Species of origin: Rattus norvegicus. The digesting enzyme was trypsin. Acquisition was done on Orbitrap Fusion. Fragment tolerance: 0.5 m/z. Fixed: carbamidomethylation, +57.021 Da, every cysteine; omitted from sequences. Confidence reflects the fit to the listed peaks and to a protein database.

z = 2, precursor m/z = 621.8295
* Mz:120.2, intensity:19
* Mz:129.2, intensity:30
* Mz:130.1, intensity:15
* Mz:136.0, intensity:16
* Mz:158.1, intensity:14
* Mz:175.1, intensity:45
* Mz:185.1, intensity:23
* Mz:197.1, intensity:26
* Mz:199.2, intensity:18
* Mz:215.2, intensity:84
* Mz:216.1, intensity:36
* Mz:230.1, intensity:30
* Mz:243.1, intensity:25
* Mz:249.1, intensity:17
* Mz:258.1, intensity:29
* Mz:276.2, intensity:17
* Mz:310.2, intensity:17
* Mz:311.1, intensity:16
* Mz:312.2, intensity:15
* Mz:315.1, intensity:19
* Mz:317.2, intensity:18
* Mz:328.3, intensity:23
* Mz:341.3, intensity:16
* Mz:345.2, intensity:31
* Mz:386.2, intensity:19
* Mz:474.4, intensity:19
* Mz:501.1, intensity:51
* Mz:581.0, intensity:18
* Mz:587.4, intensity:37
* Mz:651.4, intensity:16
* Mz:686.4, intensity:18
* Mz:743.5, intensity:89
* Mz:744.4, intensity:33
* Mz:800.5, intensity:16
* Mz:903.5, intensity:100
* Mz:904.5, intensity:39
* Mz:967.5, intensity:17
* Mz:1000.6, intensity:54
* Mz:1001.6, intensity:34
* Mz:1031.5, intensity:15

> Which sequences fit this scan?
ELPCGVLEGLR
Probability correct: 0.99

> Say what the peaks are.
- 175.1: y1
- 345.2: y3
- 474.4: y4
- 587.4: y5
- 686.4: y6
- 743.5: y7
- 903.5: y8
- 1000.6: y9
- 501.1: y9 2+
- 243.1: b2
- 158.1: y1-NH3
- 328.3: y3-NH3
- 215.2: a2
- 744.4: y7 isotope
- 904.5: y8 isotope
- 1001.6: y9 isotope

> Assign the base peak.
m/z 903.5 corresponds to y8, i.e. the last 8 residues (CGVLEGLR), charge 1+.

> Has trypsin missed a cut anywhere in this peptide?
None.